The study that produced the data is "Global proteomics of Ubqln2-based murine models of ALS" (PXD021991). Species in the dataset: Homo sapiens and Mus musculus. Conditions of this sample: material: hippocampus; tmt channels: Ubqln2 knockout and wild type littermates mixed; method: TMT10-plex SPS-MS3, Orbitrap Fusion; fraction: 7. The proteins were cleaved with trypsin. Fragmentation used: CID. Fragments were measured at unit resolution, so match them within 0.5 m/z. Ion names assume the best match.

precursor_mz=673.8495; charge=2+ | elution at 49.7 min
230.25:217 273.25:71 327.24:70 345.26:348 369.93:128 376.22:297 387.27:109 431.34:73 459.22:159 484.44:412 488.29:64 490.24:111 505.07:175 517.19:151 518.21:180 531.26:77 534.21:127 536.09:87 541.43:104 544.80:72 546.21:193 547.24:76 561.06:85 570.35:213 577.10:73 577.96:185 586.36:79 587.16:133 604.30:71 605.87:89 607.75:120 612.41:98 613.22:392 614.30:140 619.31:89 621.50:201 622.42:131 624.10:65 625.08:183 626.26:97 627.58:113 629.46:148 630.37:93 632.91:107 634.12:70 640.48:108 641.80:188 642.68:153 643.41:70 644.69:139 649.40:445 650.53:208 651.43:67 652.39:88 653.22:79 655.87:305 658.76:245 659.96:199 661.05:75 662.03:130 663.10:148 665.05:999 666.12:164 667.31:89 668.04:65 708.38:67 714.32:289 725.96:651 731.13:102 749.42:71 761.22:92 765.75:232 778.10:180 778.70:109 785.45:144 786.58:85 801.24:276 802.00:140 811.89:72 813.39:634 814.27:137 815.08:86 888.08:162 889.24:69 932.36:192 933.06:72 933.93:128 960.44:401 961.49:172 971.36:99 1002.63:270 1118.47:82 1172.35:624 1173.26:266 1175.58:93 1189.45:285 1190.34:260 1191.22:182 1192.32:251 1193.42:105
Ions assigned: 387.27 = y3 +PDR, 534.21 = y4 +F, 801.24 = y7 +PAV, 1002.63 = y9 +NS, 345.26 = b1 +[TMT6plex]-D, 459.22 = b2 +N, 546.21 = b3 +S, 643.41 = b4 +P, 714.32 = b5 +A, 813.39 = b6 +V, 960.44 = b7 +F, 1172.35 = b9 +PD, 517.19 = y4-NH3, 431.34 = a2, 518.21 = a3, 665.05 = precursor-H2O 2+, 547.24 = b3 M+1, 814.27 = b6 M+1, 961.49 = b7 M+1, 1173.26 = b9 M+1
Possible identities:
* [TMT6plex]-DNSPAVFPDR, very strong
Chemical formula: C56[13C]4H92N15[15N]O19 | Error: +1.1 ppm | Matched intensity: 32% | Bond coverage: 8 of 9 | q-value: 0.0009 | Species: Mus musculus